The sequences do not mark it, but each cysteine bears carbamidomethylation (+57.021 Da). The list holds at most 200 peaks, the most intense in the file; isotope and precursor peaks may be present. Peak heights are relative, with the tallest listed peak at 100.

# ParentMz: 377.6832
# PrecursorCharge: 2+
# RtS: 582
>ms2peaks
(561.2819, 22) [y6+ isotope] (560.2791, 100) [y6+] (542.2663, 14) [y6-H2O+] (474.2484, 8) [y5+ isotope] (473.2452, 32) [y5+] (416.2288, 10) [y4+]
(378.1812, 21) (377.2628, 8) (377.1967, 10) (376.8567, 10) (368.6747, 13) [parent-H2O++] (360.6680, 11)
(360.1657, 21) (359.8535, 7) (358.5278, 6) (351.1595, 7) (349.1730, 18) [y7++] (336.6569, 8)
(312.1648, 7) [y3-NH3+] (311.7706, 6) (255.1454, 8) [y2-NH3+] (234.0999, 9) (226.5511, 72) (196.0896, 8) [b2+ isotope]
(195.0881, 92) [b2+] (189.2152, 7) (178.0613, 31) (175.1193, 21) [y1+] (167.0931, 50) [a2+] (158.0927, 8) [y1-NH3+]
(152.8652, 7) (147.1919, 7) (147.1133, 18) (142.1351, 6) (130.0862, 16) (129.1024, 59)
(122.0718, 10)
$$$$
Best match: GHSGSGPR, probability 0.99
Elemental formula: C29H47N13O11

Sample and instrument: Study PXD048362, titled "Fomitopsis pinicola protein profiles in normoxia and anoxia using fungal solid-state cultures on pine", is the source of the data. The sample was sourced from Fomitopsis pinicola. Shotgun proteomics compared the brown-rot fungus Fomitopsis pinicola grown in solid-state culture on pine wood under normoxia (air) and anoxia (nitrogen). The aim was to characterise the molecular changes, including wood-degrading enzymes, induced by each atmosphere. The protein sample was treated with trypsin for digestion. The spectra were recorded on Orbitrap Exploris 480.